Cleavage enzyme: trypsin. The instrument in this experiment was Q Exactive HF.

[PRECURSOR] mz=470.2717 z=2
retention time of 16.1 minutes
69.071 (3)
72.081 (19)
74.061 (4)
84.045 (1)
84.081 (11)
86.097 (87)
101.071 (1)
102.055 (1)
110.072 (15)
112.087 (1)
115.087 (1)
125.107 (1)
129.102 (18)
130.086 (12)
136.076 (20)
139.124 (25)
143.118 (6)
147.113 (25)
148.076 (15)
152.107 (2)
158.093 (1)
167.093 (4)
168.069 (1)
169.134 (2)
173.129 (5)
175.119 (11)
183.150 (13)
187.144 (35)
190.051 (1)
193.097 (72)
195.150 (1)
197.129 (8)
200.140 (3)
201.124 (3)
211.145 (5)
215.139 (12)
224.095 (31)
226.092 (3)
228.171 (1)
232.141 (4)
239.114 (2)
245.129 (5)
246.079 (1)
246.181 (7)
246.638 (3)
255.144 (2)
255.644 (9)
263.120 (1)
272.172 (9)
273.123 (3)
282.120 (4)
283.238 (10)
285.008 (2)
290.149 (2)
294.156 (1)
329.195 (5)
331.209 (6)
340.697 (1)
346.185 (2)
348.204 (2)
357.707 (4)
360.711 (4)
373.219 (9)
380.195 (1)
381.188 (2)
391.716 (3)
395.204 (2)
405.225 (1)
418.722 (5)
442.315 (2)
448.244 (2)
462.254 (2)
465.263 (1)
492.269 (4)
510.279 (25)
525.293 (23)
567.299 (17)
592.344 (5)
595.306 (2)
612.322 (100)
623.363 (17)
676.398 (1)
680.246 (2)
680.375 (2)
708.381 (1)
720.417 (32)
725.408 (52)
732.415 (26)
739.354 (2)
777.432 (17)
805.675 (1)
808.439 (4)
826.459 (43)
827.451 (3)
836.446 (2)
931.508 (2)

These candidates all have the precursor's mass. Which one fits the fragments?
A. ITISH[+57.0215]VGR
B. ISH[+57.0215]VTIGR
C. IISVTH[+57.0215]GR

Option A, ITISH[+57.0215]VGR.

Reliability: 0.90
Annotation:
- 612.322: y5
- 86.097: imm. L/I
- 725.408: y6
- 826.459: y7
- 187.144: a2
- 525.293: y4
- 72.081: imm. V
- 110.072: imm. H
- 215.139: b2
- 175.119: y1
- 197.129: b2-H2O
- 331.209: y3
- 173.129: int. IS-CO
- 808.439: y7-H2O
- 232.141: y2
- 74.061: imm. T
- 282.120: int. SH[+57.0215]
- 201.124: int. IS
- 395.204: int. ISH[+57.0215]
- 381.188: int. SH[+57.0215]V
- 158.093: y1-NH3
- 708.381: y6-NH3
- 112.087: imm. R-NH3
- 294.156: int. H[+57.0215]V